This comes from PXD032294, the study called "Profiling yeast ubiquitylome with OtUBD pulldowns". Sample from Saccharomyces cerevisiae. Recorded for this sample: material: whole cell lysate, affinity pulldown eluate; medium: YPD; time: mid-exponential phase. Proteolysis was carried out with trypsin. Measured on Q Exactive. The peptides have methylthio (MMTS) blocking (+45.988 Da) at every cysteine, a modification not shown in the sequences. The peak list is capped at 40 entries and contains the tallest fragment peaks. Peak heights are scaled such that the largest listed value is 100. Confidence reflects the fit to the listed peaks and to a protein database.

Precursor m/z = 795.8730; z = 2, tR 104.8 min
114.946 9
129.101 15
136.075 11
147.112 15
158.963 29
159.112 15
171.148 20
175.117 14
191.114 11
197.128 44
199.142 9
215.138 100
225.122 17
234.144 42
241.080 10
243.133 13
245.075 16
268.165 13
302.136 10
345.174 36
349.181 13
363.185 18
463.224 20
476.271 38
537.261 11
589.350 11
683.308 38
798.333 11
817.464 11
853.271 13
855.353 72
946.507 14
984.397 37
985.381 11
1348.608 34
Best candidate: ELGDDDEDLLIQ[+0.9840]SK [0.99]
Formula: C66H107N15O30 | Theoretical neutral mass: 1589.7308 Da | Intensity explained: 48% | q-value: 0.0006 | Source protein: Transcriptional activator of sulfur metabolism MET4 (MET4, P32389) | Order not shown by the fragments: E1-L2, G3-D6, D8-L9
Marked peaks: y1 (147.112), y2 (234.144), y3 (363.185), y4 (476.271), y5 (589.350), y7 (817.464), y8 (946.507), y12 (1348.608), b2 (243.133), y1-H2O (129.101), y3-H2O (345.174), b2-H2O (225.122), a2 (215.138), internal DE (245.075)